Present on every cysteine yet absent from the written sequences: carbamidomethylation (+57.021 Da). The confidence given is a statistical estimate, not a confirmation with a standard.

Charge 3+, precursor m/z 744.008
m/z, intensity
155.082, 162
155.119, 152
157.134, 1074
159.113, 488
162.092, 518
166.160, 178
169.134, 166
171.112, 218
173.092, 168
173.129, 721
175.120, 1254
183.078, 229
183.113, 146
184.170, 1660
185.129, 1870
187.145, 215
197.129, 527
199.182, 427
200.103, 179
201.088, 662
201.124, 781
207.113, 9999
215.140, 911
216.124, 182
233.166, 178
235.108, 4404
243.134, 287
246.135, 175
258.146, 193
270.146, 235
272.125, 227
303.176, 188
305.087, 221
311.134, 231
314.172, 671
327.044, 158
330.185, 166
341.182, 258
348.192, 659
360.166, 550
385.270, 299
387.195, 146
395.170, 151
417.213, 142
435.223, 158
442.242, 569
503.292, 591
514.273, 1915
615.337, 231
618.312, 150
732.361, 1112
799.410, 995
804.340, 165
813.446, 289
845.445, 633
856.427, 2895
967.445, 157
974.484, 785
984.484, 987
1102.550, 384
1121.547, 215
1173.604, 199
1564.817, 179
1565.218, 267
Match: SFLSSVDDEEHQGPSTPQNR, 99%
Chemical formula: C92H140N28O37
Backbone bonds with an ion: 9 of 19
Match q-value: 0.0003
Precursor neutral mass: 2229.002 Da
Order not fixed by the main ion series: S1-F2, S5-E10, P14-T16, P17-N19
Fragment annotation:
207.113	a2
235.108	b2
856.427	y8
514.273	y4
175.120	y1
799.410	y7
984.484	y9
201.124	int LS
173.129	int LS-CO
348.192	b3
1121.547	y10
330.185	b3-H2O
155.082	int GP
435.223	b4
967.445	y9-NH3
395.170	int EHQ
183.113	int LS-H2O

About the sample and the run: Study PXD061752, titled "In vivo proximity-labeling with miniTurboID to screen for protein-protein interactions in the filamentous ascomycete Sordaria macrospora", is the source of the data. Source species: Sordaria macrospora. Experimental condition: material: mycelium, biotin affinity-enriched proteins; medium: Biomalt maize medium. Protease: trypsin. What were the spectra measured on? Q Exactive HF. The peak lists were processed by MaxQuant, which moves fragments of known charge to their 1+ m/z.